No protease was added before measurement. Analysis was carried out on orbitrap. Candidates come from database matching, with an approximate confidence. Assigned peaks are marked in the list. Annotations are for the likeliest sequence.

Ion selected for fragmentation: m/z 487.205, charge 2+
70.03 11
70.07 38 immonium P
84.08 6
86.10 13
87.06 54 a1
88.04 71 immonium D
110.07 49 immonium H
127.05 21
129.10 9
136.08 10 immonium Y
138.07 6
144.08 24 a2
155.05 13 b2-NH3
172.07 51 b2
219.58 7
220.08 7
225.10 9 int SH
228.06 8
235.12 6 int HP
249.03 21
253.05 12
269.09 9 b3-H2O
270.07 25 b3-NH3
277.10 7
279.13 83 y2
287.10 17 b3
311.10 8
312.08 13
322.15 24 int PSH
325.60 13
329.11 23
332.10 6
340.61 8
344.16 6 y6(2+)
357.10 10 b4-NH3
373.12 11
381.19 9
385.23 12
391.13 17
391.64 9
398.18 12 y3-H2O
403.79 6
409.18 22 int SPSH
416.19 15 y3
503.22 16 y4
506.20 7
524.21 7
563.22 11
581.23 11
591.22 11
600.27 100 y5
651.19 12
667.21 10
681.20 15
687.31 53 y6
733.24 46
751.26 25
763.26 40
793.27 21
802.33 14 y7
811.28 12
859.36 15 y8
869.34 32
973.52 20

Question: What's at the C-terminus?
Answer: That is tyrosine (Y).

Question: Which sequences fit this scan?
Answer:
- NGDSPSHPY	confident, 99%